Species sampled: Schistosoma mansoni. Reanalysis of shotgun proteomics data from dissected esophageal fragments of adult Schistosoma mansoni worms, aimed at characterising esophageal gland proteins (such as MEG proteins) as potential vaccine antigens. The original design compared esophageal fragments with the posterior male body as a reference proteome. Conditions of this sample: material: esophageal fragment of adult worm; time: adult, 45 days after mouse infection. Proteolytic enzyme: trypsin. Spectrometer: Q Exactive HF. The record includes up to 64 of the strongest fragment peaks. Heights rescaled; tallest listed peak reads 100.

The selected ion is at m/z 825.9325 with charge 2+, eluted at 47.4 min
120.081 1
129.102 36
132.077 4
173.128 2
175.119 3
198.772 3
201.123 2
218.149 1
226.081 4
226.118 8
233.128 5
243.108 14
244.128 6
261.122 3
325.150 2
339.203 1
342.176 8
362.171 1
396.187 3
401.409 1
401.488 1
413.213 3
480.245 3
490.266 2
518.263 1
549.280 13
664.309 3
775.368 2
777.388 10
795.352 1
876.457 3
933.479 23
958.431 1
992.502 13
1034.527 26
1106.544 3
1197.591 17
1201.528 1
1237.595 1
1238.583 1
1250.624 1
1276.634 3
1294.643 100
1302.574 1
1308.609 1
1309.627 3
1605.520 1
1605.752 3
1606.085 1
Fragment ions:
175.119	y1
201.123	a2
233.128	int(PY-CO)
244.128	int(DK)
261.122	int(PY)
339.203	b3-H2O
362.171	int(PYT)
490.266	int(KPYT)
518.263	int(PYTGV)
549.280	y4
664.309	y5
777.388	y6
876.457	y7
933.479	y8
1034.527	y9
1197.591	y10
1276.634	y11-H2O
1294.643	y11
Call: LDKPYTGVIDC[+57.0215]TLR
ID confidence: probable
Mods: carbamidomethylation on C11
Calculated monoisotopic mass: 1649.8447 Da
Mass error: +3.5 ppm
Backbone bonds with an ion: 9 of 13
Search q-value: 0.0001
Source protein: ADP/ATP translocase (A0A3Q0KI71)
Position in protein: 53-66
Species: Schistosoma mansoni
Precursor neutral mass: 1649.850 Da
Order not fixed by the main ion series: L1-K3, C11-L13